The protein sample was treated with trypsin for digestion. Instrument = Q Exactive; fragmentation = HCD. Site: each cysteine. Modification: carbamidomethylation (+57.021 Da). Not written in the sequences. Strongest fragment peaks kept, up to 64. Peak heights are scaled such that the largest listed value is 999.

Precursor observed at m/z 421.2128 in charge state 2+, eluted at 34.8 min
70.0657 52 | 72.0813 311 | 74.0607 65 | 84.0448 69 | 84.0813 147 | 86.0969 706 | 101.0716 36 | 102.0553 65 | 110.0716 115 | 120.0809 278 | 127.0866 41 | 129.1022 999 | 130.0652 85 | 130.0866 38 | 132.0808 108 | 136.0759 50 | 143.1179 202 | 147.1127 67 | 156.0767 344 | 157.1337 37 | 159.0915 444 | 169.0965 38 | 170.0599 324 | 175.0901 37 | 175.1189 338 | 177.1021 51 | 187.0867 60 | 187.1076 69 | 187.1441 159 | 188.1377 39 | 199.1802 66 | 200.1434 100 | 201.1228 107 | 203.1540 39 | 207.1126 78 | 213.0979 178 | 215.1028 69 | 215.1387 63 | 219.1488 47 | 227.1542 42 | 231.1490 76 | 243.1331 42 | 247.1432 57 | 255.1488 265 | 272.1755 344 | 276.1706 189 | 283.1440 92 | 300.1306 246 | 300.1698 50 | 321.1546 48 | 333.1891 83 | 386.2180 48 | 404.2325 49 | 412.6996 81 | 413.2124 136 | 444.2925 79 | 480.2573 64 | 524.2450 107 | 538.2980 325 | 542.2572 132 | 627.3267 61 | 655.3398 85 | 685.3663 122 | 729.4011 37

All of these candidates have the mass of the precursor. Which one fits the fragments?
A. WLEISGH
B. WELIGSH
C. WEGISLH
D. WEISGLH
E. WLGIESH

(A)
Matched fragment ions of the b and y series: 8 for A, 5 for B, 2 for C, 4 for D and 4 for E.

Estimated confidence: secure
Peak annotations:
- imm. E-H2O, 84.0448
- imm. L/I, 86.0969
- imm. E, 102.0553
- imm. H, 110.0716
- y1, 156.0767
- imm. W, 159.0915
- y4++, 207.1126
- y2, 213.0979
- a2, 272.1755
- y3, 300.1306
- b2, 300.1698
- precursor-NH3++, 412.6996
- y4, 413.2124
- y5-H2O, 524.2450
- y5, 542.2572
- y6, 655.3398